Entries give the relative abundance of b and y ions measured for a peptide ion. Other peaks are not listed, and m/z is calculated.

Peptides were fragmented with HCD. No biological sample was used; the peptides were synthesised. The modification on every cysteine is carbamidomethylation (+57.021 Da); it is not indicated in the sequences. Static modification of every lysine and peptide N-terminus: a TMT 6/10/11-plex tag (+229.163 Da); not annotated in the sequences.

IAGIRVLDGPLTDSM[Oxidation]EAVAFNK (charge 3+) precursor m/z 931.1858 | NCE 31
343.254 6 b1
370.753 1 b5(2+)
376.276 8 y1
414.291 2 b2
476.829 2 b7(2+)
490.319 14 y2
534.342 100 b8(2+)
562.853 2 b9(2+)
611.379 1 b10(2+)
637.387 23 y3
667.922 5 b11(2+)
708.424 36 y4
718.445 5 b12(2+)
775.959 38 b13(2+)
807.493 17 y5
819.475 7 b14(2+)
878.530 12 y6
892.993 6 b15(2+)
952.651 1 b7
957.514 15 b16(2+)
993.032 23 b17(2+)
1007.572 7 y7
1042.567 20 b18(2+)
1067.677 13 b8
1078.085 13 b19(2+)
1151.619 3 b20(2+)
1154.608 1 y8
1189.633 2 y20(2+)
1208.641 3 b21(2+)
1225.152 3 y21(2+)
1241.640 8 y9
1334.836 2 b11
1356.667 1 y10
1550.910 2 b13
1724.873 10 y14

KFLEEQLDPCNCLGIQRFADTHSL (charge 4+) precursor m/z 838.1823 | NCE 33
110.071 29 Imm-H
132.102 1 y1
219.134 5 y2
294.218 2 b1(2+)
356.193 7 y3
367.752 3 b2(2+)
424.294 5 b3(2+)
457.241 11 y4
488.815 9 b4(2+)
553.337 10 b5(2+)
572.267 2 y5
587.428 1 b1
617.366 23 b6(2+)
622.823 1 y11(2+)
630.298 1 y16(3+)
673.908 14 b7(2+)
731.421 100 b8(2+)
779.948 2 b9(2+)
790.373 1 y7
854.119 2 b17(3+)
859.963 4 b10(2+)
916.984 3 b11(2+)
926.821 2 b19(3+)
944.943 12 y16(2+)
965.163 23 b20(3+)
997.000 2 b12(2+)
998.845 10 b21(3+)
1002.457 1 y17(2+)
1053.542 1 b13(2+)
1074.533 1 y9
1082.053 1 b14(2+)
1105.666 1 b5
1233.724 1 b6
1244.638 4 y11
1346.808 1 b7
1461.835 4 b8

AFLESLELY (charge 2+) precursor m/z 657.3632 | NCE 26
182.081 9 y1
295.165 19 y2
448.276 2 b2
561.360 3 b3
690.402 14 b4
777.434 32 b5
890.518 21 b6
1019.561 100 b7
1132.645 9 b8